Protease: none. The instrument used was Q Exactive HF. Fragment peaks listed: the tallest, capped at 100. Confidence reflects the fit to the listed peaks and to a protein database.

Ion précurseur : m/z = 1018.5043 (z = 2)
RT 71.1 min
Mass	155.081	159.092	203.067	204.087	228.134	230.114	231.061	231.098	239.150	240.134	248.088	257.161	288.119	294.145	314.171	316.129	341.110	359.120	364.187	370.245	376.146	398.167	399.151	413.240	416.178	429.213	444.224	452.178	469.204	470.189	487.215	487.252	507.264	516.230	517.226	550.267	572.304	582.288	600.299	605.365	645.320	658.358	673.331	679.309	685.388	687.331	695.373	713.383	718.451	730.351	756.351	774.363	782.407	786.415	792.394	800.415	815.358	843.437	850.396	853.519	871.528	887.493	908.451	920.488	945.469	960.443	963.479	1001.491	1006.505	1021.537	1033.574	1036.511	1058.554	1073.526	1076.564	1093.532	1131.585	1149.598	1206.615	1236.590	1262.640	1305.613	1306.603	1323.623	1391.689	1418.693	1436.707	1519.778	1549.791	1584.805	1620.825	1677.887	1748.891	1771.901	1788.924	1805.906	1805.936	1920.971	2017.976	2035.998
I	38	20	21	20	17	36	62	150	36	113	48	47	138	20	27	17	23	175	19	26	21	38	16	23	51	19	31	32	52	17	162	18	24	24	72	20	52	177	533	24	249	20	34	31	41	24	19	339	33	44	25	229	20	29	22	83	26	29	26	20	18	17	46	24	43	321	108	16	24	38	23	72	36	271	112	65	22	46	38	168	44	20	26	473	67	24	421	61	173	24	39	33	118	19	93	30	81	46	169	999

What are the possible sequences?
DDQKIISYLWEKTQGPD (prob. 99%)

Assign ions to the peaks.
y2 231.098 | y3 288.119 | y4 416.178 | y5 517.226 | y6 645.320 | y7 774.363 | y8 960.443 | y9 1073.526 | y10 1236.590 | y11 1323.623 | y12 1436.707 | y13 1549.791 | y14 1677.887 | y15 1805.936 | y16 1920.971 | b2 231.061 | b3 359.120 | b4 487.215 | b5 600.299 | b6 713.383 | b7 800.415 | b8 963.479 | b9 1076.564 | b10 1262.640 | b11 1391.689 | b12 1519.778 | b13 1620.825 | b14 1748.891 | b15 1805.906 | y4-H2O 398.167 | y4-NH3 399.151 | y7-H2O 756.351 | y11-H2O 1305.613 | y11-NH3 1306.603 | y12-H2O 1418.693 | y15-NH3 1788.924 | b3-H2O 341.110 | b4-H2O 469.204 | b4-NH3 470.189 | b5-H2O 582.288 | b6-H2O 695.373 | b7-H2O 782.407 | b8-H2O 945.469 | b9-H2O 1058.554 | a2 203.067 | a5 572.304 | a6 685.388 | p 2035.998 | internal GP 155.081 | internal TQ 230.114 | internal QK 257.161 | internal WE 316.129 | internal ISY 364.187 | internal QKI 370.245 | internal LWE 429.213 | internal WEK 444.224 | internal EKTQ 487.252 | internal SYLW 550.267 | Imm-W 159.092

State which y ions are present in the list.
y2, y3, y4, y5, y6, y7, y8, y9, y10, y11, y12, y13, y14, y15 and y16.

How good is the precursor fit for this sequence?
The theoretical m/z is 1018.5022, which gives an error of +2.1 ppm.

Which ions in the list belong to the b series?
b2, b3, b4, b5, b6, b7, b8, b9, b10, b11, b12, b13, b14 and b15.